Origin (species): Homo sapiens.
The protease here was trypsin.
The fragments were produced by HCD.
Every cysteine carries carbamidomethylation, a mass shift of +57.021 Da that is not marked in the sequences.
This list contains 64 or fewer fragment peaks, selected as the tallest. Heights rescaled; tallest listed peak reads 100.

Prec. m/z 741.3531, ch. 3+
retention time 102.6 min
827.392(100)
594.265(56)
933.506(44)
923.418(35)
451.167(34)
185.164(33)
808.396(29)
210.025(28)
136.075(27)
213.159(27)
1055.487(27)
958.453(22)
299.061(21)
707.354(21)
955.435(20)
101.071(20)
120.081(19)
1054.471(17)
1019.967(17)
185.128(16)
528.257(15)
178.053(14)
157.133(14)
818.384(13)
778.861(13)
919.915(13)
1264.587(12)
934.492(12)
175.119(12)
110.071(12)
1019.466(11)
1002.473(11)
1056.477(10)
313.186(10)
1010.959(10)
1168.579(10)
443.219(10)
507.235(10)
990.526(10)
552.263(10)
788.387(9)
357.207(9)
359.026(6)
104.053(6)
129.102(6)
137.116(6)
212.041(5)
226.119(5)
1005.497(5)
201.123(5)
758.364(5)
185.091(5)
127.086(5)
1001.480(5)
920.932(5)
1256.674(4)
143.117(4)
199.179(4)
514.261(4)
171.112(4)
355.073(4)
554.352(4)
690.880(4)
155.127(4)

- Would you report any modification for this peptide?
  None to report.

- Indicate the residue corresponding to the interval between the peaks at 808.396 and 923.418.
  The separation is 115.022, consistent with aspartate (D) at residue mass 115.027.

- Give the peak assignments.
  594.265 (y5+); 923.418 (y8+); 808.396 (y7+); 958.453 (b9+); 707.354 (y6+); 955.435 (y17++); 101.071 (immonium Q); 1054.471 (y9+); 1019.967 (y18++ M+1); 185.128 (b2+); 528.257 (b10++); 157.133 (a2+); 919.915 (y16++); 1264.587 (y11+); 175.119 (y1+); 1019.466 (y18++); 313.186 (b3+); 1010.959 (y18-NH3++); 1168.579 (b11+); 507.235 (y4+); 104.053 (immonium M); 758.364 (b14++)

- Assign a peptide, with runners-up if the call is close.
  {"IAQATDRSDPLMDTLSSMNR": "almost certain"}

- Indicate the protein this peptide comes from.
  Putative E3 ubiquitin-protein ligase UBR7 (UBR7, Q8N806), residues 347 to 366.